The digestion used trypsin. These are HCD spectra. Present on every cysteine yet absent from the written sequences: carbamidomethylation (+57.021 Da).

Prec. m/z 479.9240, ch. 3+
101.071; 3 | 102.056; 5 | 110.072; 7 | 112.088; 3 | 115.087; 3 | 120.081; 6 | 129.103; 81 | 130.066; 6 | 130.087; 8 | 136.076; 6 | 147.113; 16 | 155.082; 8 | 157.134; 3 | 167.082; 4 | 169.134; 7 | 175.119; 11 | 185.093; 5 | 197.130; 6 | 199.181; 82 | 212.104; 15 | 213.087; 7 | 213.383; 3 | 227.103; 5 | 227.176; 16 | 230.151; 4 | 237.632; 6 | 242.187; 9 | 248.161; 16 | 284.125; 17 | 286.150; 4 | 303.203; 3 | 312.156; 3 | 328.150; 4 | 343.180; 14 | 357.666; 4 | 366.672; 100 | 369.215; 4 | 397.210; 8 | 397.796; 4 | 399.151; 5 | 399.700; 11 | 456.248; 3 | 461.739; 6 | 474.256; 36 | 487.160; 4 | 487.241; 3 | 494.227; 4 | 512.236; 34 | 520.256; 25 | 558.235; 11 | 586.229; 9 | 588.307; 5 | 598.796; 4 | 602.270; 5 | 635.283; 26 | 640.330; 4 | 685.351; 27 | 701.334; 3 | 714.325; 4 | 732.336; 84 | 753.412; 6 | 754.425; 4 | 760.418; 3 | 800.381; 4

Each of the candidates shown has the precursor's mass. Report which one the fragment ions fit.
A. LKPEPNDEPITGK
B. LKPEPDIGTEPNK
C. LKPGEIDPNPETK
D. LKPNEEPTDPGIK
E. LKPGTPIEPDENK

Selected: C, LKPGEIDPNPETK. Matches (b and y ions) = 3 for A, 4 for B, 10 for C, 3 for D and 4 for E.

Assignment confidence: 99%
Explained peaks:
129.103: y1-H2O
474.256: y4
685.351: y6
248.161: y2
147.113: y1
343.180: y6 2+
242.187: b2
130.087: y1-NH3
753.412: b7
237.632: y4 2+
102.056: immonium E
598.796: y11 2+
230.151: y2-H2O
800.381: y7
456.248: y4-H2O